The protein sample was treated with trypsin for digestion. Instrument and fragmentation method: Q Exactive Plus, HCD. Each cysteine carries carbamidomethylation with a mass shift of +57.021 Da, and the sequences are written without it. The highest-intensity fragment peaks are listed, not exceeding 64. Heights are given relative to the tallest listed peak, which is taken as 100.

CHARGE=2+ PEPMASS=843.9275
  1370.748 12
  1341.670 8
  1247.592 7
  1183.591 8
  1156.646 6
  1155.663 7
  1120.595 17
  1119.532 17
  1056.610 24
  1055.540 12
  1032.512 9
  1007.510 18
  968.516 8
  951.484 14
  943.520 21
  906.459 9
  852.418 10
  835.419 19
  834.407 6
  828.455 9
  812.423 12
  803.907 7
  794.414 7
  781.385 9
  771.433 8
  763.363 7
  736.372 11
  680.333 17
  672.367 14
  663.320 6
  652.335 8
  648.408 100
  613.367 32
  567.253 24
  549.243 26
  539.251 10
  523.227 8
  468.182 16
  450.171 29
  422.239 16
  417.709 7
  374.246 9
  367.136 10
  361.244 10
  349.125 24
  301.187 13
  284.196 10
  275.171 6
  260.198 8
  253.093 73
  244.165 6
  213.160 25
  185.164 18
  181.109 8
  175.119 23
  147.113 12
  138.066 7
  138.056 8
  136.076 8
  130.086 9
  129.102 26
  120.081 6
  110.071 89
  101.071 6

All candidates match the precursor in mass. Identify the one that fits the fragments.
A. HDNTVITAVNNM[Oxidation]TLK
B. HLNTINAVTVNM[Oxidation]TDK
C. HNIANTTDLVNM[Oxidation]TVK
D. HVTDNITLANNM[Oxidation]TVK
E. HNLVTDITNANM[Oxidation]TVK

Best fit: A
Matched b and y ions per candidate: 16 for A, 1 for B, 1 for C, 7 for D and 3 for E.

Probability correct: 99%
Fragment annotation:
imm H: 110.071
y1-H2O: 129.102
y1-NH3: 130.086
y1: 147.113
internal-VI-CO: 185.164
internal-VI: 213.160
b2: 253.093
y2: 260.198
b3-H2O: 349.125
y3: 361.244
b3: 367.136
b8-H2O++: 417.709
b4-H2O: 450.171
b4: 468.182
b5-H2O: 549.243
b5: 567.253
a6: 652.335
b6-NH3: 663.320
y6-CH4SO: 672.367
b6: 680.333
y6: 736.372
b7-H2O: 763.363
y7-CH4SO: 771.433
b7: 781.385
b8-H2O: 834.407
y7: 835.419
b8: 852.418
y8: 906.459
y9-CH4SO: 943.520
b9: 951.484
y9: 1007.510
y10: 1120.595
y11-CH4SO: 1155.663